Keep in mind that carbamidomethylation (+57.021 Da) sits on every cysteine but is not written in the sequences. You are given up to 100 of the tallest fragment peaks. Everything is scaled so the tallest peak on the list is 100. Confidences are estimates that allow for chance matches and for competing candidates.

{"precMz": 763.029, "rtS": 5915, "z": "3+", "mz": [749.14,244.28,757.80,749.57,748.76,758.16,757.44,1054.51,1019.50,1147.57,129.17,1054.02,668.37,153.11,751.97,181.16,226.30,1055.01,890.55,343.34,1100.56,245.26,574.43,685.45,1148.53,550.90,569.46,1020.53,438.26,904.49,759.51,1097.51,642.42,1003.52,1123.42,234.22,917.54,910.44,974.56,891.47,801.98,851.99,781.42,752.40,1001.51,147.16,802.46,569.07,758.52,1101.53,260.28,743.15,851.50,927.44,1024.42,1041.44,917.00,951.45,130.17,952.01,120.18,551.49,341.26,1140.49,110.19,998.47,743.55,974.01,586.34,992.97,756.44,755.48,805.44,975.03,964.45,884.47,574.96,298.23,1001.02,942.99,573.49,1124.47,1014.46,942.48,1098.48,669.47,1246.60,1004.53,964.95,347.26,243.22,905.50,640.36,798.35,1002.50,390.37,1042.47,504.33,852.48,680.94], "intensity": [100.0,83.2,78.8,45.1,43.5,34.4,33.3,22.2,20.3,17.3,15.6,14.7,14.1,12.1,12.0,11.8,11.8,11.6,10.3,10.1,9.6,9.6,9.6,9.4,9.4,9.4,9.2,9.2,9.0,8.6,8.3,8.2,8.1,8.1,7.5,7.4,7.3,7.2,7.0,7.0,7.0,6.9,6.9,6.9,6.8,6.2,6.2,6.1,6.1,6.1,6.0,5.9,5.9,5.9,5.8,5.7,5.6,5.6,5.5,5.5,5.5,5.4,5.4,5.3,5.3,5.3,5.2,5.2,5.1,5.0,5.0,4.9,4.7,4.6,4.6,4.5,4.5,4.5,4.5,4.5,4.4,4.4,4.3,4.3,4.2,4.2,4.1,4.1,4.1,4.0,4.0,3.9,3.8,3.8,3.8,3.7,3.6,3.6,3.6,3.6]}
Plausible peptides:
- [Carbamyl]-HCNMVLENVKEMWTEVPK	0.75
Peak labels:
ion	m/z
imm. H	110.19
y1-H2O	129.17
y1	147.16
a1	153.11
b1	181.16
y2-H2O	226.30
y2	244.28
b2	341.26
y3	343.34
b3-NH3	438.26
y5	573.49
y9 2+	574.43
b4	586.34
b5-NH3	668.37
b5-NH3 isotope	669.47
y11 2+	680.94
b5	685.45
prec-H2O 3+	757.44
y6	759.51
b6-NH3	781.42
b6	798.35
y13 2+	801.98
y14 2+	851.50
y7	890.55
y7 isotope	891.47
b7-NH3	910.44
b7	927.44
y8	1019.50
y8 isotope	1020.53
b8	1041.44
b8 isotope	1042.47
y17 2+	1054.02
y9	1147.57
y9 isotope	1148.53

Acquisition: This one is from Homo sapiens. The proteins were cleaved with trypsin. Which instrument and fragmentation? Orbitrap Fusion Lumos and HCD. MS2 resolution: low (0.5 m/z tolerance).